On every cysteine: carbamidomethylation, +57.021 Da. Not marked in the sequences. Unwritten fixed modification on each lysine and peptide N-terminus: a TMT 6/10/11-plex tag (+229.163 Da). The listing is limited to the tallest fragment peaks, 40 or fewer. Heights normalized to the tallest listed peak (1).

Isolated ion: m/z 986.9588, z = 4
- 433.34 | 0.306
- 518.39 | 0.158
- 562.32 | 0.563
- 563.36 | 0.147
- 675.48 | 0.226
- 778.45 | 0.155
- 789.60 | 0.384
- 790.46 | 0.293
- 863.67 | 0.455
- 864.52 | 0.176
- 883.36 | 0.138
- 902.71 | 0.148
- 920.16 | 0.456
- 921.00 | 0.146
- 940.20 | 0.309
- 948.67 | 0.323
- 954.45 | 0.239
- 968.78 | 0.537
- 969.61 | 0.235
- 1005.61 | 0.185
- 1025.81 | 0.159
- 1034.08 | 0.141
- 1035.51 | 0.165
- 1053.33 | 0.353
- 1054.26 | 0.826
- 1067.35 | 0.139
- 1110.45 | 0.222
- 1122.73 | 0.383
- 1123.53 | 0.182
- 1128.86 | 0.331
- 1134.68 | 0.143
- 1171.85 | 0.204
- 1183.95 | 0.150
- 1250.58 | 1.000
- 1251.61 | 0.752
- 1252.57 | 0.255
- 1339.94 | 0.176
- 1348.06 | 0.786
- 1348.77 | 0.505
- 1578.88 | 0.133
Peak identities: 433.34 (y2); 518.39 (b7²⁺); 562.32 (y3 or b3); 675.48 (y4); 778.45 (b5); 789.60 (y5); 883.36 (y13²⁺); 902.71 (y6); 940.20 (b15-H2O²⁺ or y14²⁺); 948.67 (b15²⁺); 968.78 (y15²⁺); 1005.61 (b16²⁺); 1034.08 (b17²⁺); 1035.51 (b7); 1053.33 (y17²⁺); 1110.45 (y18²⁺); 1122.73 (b8); 1134.68 (b19²⁺); 1183.95 (y19²⁺); 1348.06 (y22²⁺); 1348.77 (b10); 1578.88 (b26²⁺)
Top candidate: DGCSEQESQ[Deamidated]PCAFIGIGNSDQEM[Oxidation]QQLNLEGK, outside chance, 35%; or DGCSEQESQPCAFIGIGNSDQEM[Oxidation]QQLNLEGK with an M+1 precursor, outside chance, 20%; or DGCSEQ[Deamidated]ESQPCAFIGIGNSDQEM[Oxidation]QQLNLEGK, outside chance, 15%; or DGCSEQESQPCAFIGIGN[Deamidated]SDQEM[Oxidation]QQLNLEGK, outside chance, 10%; or none of these, outside chance, 20%

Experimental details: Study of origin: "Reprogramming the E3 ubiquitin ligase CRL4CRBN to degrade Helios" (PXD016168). Sample organism: Homo sapiens. Experimental condition: run type: fraction series; strain: Jurkat; material: cells; health: T-cell acute lymphoblastic leukemia cell line; time: 4 hours; tmt channels: vehicle (DMSO) x3, ALV1 1 µM, ALV2 1 µM; fraction: 13. The proteins underwent trypsin digestion. Data were collected with CID fragmentation on Orbitrap Fusion Lumos. Fragment m/z values are accurate only to about 0.5.